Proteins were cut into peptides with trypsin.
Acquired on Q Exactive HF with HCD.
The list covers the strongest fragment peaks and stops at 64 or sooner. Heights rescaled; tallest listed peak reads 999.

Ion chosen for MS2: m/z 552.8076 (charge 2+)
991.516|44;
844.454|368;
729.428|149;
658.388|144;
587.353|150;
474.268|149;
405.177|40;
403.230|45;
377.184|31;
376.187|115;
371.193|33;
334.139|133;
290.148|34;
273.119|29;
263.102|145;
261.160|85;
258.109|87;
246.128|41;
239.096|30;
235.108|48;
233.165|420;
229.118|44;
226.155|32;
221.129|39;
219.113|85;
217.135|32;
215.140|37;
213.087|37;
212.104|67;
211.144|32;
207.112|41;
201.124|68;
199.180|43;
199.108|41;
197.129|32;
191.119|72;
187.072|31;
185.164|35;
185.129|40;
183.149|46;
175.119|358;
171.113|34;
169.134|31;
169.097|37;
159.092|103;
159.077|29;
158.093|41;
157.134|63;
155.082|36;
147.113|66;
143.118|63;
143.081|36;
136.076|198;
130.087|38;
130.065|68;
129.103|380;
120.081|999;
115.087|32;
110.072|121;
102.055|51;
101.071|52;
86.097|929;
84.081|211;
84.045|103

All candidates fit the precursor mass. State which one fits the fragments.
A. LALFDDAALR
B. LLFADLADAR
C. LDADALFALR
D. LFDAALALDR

The peptide is LFDAALALDR (D).

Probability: 99%
Peak annotations: imm. F at 120.08, imm. L/I at 86.10, a2 at 233.17, y8 at 844.45, y1 at 175.12, y5 at 587.35, y7 at 729.43, y4 at 474.27, int. FD at 263.10, y6 at 658.39, int. FDA at 334.14, b3 at 376.19, int. DAA at 258.11, b2 at 261.16, int. LD-CO at 201.12, int. AL-CO at 157.13, int. FD-CO at 235.11, y3 at 403.23, y9 at 991.52, int. LD at 229.12, y1-NH3 at 158.09, int. AL at 185.13, int. FDAA at 405.18, int. AA at 143.08, y2 at 290.15, int. DAAL at 371.19, int. AA-CO at 115.09, int. DA at 187.07, y2-NH3 at 273.12, int. DA-CO at 159.08